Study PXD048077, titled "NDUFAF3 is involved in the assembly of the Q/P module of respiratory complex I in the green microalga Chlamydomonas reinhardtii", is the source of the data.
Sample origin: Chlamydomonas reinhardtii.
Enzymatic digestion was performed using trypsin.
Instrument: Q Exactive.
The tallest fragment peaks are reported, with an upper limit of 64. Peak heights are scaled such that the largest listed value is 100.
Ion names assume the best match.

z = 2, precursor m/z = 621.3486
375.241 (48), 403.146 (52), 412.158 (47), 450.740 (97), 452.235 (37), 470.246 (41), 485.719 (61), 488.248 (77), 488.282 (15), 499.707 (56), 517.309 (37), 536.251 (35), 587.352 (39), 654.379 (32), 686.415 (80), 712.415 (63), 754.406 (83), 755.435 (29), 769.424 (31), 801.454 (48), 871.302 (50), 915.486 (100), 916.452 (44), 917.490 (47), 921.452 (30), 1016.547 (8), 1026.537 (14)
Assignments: y_4 488.28; y_5 +V 587.35; y_6 +V 686.42; y_7 +D 801.45; y_8 +N 915.49; b_8 754.41
Leading candidate: GVAVNDVVALER, high
Modified residues: none; Calculated monoisotopic mass: 1240.6776 Da; Protein: Large ribosomal subunit protein bL21m (CHLRE_09g388550v5, A0A2K3DDN8); Residues the ladder does not order: G1-V4, A9-R12